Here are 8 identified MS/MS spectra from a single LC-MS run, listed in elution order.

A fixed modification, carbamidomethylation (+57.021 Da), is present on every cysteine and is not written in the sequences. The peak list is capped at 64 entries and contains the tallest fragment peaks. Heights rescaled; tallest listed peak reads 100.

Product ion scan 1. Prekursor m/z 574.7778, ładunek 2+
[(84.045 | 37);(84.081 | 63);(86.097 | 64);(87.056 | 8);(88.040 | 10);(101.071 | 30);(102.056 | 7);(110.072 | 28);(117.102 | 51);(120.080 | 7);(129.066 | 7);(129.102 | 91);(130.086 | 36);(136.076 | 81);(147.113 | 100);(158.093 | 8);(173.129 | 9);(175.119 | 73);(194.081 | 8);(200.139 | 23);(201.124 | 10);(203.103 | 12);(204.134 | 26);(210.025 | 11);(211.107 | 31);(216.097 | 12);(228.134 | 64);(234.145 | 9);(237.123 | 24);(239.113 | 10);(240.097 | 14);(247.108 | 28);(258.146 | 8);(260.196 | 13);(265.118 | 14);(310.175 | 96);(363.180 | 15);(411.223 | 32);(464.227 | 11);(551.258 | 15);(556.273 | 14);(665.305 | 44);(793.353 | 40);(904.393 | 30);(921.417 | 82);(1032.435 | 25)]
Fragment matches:
- y(8)+, 921.417
- y(1)+, 175.119
- b(2)+, 228.134
- y(6)+, 665.305
- y(7)+, 793.353
- immonium Q-NH3, 84.045
- b(2)-NH3+, 211.107
- y(8)-NH3+, 904.393
- immonium Q, 101.071
- a(2)+, 200.139
- y(5)+, 551.258
- y(3)+, 363.180
- y(4)+, 464.227
- immonium N, 87.056
- y(1)-NH3+, 158.093
ID: VQQQNSTGMR (prob. 0.99)
Modifications: none | Calculated mass: 1147.5404 Da | Bond coverage: 7 of 9

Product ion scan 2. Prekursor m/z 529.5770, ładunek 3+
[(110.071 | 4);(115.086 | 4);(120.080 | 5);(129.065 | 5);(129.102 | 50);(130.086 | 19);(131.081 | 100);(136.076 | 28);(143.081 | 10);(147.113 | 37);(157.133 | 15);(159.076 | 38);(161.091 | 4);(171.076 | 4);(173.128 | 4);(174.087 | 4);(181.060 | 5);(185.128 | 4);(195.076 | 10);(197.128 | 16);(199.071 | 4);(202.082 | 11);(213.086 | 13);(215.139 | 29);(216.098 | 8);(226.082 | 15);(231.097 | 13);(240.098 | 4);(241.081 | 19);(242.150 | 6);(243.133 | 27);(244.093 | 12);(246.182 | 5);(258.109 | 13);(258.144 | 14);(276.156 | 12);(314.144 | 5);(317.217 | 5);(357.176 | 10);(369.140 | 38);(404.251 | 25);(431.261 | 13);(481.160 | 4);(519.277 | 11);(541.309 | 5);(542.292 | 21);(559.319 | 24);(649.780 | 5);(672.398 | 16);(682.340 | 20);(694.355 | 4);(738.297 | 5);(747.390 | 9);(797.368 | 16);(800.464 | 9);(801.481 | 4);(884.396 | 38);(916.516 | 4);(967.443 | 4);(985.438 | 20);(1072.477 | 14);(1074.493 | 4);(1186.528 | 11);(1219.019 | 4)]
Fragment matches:
- a(2)+, 131.081
- y(1)-H2O+, 129.102
- y(7)+, 884.396
- b(2)+, 159.076
- y(1)+, 147.113
- int IE-CO, 215.139
- immonium Y, 136.076
- int IE, 243.133
- y(3)+, 404.251
- y(5)+, 682.340
- y(8)+, 985.438
- y(1)-NH3+, 130.086
- y(6)+, 797.368
- int AI-CO, 157.133
- int EN-H2O, 226.082
- y(9)+, 1072.477
- y(2)-H2O+, 258.144
- y(2)+, 276.156
- int EN, 244.093
- y(10)+, 1186.528
- int NS, 202.082
- y(4)+, 519.277
- int IEN, 357.176
- int EN-CO, 216.098
- int SDYD, 481.160
- y(8)-H2O+, 967.443
- int NS-CO, 174.087
- int AI, 185.128
ID: SAIENSTSDYDKEK (prob. 0.99)
Modifications: none | Calculated mass: 1585.7108 Da | Bond coverage: 11 of 13

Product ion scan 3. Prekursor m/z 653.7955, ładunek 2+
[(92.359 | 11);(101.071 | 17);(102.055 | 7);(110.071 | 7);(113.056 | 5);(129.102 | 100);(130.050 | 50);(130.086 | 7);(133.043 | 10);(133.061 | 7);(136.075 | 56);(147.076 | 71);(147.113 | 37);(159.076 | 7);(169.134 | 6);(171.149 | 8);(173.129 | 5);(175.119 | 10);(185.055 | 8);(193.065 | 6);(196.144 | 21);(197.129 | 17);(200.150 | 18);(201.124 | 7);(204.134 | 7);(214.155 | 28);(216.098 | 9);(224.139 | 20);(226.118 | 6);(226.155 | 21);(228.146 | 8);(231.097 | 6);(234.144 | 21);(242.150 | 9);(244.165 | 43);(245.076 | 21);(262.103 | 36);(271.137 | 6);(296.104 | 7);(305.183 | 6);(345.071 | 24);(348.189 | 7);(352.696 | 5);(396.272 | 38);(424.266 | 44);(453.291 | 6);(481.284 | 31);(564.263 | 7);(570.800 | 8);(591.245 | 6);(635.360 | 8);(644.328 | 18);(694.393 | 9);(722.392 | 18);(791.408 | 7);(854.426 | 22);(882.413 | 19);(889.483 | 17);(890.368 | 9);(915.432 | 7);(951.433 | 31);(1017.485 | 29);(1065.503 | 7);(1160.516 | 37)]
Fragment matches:
- y(1)+, 147.076
- immonium Y, 136.075
- y(1)-NH3+, 130.050
- b(4)+, 424.266
- a(4)+, 396.272
- b(11)+, 1160.516
- y(2)+, 262.103
- b(5)+, 481.284
- y(2)-NH3+, 245.076
- a(2)+, 200.150
- b(8)+, 722.392
- immonium Q, 101.071
- immonium C(cam), 133.043
- a(8)+, 694.393
- b(2)+, 228.146
- b(7)+, 635.360
- a(5)+, 453.291
- b(8)-H2O++, 352.696
ID: RAPVGPGSCYDQ (prob. 0.99)
Modifications: only the fixed ones | Calculated mass: 1305.5772 Da | Bond coverage: 7 of 11

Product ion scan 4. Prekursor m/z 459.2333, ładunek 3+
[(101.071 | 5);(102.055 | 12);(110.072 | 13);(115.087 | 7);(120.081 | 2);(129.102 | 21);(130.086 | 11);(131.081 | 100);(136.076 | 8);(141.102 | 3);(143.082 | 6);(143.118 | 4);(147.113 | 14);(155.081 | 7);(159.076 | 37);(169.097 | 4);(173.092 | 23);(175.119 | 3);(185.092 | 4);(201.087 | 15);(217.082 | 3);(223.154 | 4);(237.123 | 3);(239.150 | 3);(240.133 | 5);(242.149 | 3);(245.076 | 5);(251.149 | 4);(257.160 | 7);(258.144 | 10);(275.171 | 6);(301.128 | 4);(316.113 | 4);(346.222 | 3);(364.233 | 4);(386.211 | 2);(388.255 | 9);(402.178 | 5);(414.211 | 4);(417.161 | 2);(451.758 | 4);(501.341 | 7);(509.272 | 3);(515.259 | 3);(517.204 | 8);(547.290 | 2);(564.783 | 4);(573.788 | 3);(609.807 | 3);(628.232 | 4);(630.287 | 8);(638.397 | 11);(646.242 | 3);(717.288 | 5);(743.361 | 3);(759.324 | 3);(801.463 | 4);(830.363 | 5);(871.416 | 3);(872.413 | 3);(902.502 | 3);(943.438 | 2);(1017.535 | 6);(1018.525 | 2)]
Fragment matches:
- a(2)+, 131.081
- b(2)+, 159.076
- int AE-CO, 173.092
- y(1)-H2O+, 129.102
- int AE, 201.087
- y(1)+, 147.113
- immonium H, 110.072
- immonium E, 102.055
- y(1)-NH3+, 130.086
- y(5)+, 638.397
- y(2)-NH3+, 258.144
- y(3)+, 388.255
- immonium Y, 136.076
- int DTYH, 517.204
- y(4)+, 501.341
- int AA-CO, 115.087
- y(2)-H2O+, 257.160
- y(2)+, 275.171
- y(8)+, 1017.535
- int AA, 143.082
- int TYH, 402.178
- int ED, 245.076
- immonium Q, 101.071
- int AED, 316.113
- int HII, 364.233
- int HI, 251.149
- int YH, 301.128
- y(7)++, 451.758
- y(9)-H2O++, 564.783
- int HI-CO, 223.154
- int YHI, 414.211
- y(6)+, 801.463
- int DT, 217.082
- y(8)++, 509.272
- int IQ, 242.149
- y(9)++, 573.788
- y(7)+, 902.502
- int TYHI, 515.259
- int AEDT, 417.161
ID: SAAEDTYHIIQK (prob. 0.99)
Modifications: none | Calculated mass: 1374.6779 Da | Bond coverage: 10 of 11

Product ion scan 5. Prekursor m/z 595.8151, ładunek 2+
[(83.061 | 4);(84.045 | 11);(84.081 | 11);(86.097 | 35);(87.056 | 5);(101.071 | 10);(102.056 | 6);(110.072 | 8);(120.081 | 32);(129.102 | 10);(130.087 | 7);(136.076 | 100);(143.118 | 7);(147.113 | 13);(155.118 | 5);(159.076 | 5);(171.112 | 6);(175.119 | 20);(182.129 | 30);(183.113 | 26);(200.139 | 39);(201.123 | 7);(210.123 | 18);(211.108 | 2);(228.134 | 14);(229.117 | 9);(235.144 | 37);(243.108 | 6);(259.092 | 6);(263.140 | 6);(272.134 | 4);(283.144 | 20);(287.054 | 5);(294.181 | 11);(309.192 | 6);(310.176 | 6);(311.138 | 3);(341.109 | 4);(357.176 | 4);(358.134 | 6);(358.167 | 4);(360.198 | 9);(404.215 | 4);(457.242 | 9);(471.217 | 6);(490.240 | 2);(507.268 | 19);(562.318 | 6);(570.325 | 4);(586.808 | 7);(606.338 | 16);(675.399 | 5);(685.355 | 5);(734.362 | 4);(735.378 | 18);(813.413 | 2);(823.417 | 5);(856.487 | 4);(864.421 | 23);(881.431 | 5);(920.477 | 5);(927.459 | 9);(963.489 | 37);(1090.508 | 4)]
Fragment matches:
- a(2)+, 200.139
- y(8)+, 963.489
- immonium F, 120.081
- y(7)+, 864.421
- y(1)+, 175.119
- y(4)+, 507.268
- b(2)-H2O+, 210.123
- y(6)+, 735.378
- y(5)+, 606.338
- b(2)+, 228.134
- immonium E-H2O, 84.045
- a(1)+, 101.071
- y(3)+, 360.198
- precursor-H2O++, 586.808
- b(3)-H2O+, 309.192
- b(3)-NH3+, 310.176
- immonium E, 102.056
- immonium N, 87.056
- y(2)-NH3+, 272.134
- y(4)-NH3+, 490.240
- b(2)-NH3+, 211.108
- b(7)-H2O+, 813.413
ID: QVVEEVFANR (prob. 0.90)
Modifications: none | Calculated mass: 1189.6091 Da | Bond coverage: 7 of 9
Apparently also in the isolation window: VYNQDLYFK (2+), giving y(1)+ 147.113, b(2)+ 263.140, y(2)+ 294.181, y(3)+ 457.242, y(4)+ 570.325, y(5)+ 685.355, y(7)+ 927.459

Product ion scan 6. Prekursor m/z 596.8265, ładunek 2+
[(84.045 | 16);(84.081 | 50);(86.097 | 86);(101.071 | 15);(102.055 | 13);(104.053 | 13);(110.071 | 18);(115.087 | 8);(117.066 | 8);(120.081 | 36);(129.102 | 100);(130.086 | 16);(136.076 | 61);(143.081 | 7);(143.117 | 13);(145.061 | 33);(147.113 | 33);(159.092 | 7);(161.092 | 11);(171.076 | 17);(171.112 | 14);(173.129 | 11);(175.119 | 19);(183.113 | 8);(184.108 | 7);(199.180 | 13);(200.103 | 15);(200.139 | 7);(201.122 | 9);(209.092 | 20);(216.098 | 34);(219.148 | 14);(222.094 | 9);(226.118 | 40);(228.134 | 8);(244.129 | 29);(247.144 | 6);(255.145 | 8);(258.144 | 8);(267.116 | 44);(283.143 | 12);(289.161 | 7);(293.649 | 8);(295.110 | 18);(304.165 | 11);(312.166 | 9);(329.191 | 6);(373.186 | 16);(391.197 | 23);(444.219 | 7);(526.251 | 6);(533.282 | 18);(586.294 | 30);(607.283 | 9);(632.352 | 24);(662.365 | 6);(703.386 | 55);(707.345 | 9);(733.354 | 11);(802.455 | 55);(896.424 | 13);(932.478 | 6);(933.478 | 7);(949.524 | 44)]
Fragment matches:
- y(7)+, 703.386
- y(8)+, 802.455
- immonium K-NH3, 84.081
- y(9)+, 949.524
- b(2)-H2O+, 226.118
- immonium F, 120.081
- b(2)+, 244.129
- y(6)+, 632.352
- b(3)+, 391.197
- y(1)+, 175.119
- y(5)+, 533.282
- b(3)-H2O+, 373.186
- int VGF, 304.165
- y(3)-NH3+, 312.166
- int AVG, 228.134
- y(2)-NH3+, 255.145
- y(3)+, 329.191
ID: DKFVAVGFGPR (prob. 0.99)
Modifications: none | Calculated mass: 1191.6400 Da | Bond coverage: 7 of 10

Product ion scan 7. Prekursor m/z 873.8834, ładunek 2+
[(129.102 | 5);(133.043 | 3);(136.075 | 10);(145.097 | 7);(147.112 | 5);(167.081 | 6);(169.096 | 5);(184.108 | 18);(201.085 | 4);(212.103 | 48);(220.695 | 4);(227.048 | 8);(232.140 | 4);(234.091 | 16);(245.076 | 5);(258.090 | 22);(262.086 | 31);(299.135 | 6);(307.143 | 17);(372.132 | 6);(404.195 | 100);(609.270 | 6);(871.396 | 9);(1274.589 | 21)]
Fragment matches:
- y(3)+, 404.195
- int PN, 212.103
- b(2)+, 262.086
- int CP, 258.090
- y(10)+, 1274.589
- int PN-CO, 184.108
- y(2)+, 307.143
- a(2)+, 234.091
- immonium Y, 136.075
- int PNSFY, 609.270
- int PNS, 299.135
- int CPN, 372.132
- y(1)+, 147.112
- y(1)-H2O+, 129.102
- immonium C(cam), 133.043
ID: TCPNPNSFYYVPCK (prob. 0.90)
Modifications: only the fixed ones | Calculated mass: 1745.7542 Da | Bond coverage: 5 of 13

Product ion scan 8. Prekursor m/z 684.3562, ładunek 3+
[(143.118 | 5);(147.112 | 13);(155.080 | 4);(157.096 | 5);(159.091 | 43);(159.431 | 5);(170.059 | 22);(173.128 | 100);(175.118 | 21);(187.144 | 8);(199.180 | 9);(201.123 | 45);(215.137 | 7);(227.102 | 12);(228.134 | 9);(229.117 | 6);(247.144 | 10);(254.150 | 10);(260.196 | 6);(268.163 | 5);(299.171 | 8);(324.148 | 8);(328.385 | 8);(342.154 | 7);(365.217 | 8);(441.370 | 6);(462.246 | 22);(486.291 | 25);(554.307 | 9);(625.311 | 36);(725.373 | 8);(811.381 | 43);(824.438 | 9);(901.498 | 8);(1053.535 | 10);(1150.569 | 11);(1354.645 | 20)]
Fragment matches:
- a(2)+, 173.128
- b(2)+, 201.123
- immonium W, 159.091
- y(5)+, 811.381
- y(4)+, 625.311
- y(3)+, 462.246
- y(1)+, 175.118
- y(10)+, 1354.645
- int PE, 227.102
- y(8)+, 1150.569
- int VF, 247.144
- y(7)+, 1053.535
- b(8)+, 901.498
- int HGF, 342.154
ID: TVVFLHGFPEIWYTWR (prob. 0.99)
Modifications: none | Calculated mass: 2050.0465 Da | Bond coverage: 8 of 15

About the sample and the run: The origin of the sample is Glycine max. The protease here was trypsin. Measured on Q Exactive HF.